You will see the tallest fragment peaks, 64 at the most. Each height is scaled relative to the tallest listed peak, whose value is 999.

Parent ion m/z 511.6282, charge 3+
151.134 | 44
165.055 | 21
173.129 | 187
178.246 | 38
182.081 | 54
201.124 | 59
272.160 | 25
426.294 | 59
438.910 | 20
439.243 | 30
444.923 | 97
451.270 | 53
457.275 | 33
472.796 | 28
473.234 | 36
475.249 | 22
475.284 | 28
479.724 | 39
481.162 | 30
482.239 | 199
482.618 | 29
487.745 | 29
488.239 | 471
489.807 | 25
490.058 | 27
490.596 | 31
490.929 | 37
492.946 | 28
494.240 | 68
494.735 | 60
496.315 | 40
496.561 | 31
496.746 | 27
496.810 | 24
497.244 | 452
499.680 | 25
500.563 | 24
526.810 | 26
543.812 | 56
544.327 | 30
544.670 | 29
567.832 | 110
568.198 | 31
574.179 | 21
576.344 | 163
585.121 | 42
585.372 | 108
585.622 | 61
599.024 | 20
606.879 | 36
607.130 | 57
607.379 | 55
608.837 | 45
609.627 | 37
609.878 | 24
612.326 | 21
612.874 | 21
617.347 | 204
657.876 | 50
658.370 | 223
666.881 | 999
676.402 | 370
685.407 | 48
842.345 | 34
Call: SIVFHRKKNLQY (prob. 0.90)
Modifications: none
Monoisotopic mass: 1531.8623 Da
Explained intensity: 44%
Backbone bonds with an ion: 6 of 11
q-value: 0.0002
Source protein: GTP-binding nuclear protein Ran (RAN, P62826)
Position in protein: 135-146
Species: Homo sapiens
Matched peaks:
  182.081 y1
  475.284 y7^2+
  543.812 y8^2+
  617.347 y9^2+
  666.881 y10^2+
  444.923 y10^3+
  482.618 y11^3+
  201.124 b2
  676.402 b11^2+
  608.837 y9-17^2+
  658.370 y10-17^2+
  489.807 b8-18^2+
  173.129 a2

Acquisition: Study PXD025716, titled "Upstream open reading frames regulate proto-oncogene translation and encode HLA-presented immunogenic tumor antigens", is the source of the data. Species of origin: Homo sapiens. The analysis was done without digesting the sample with a protease. Fragmentation used: CID.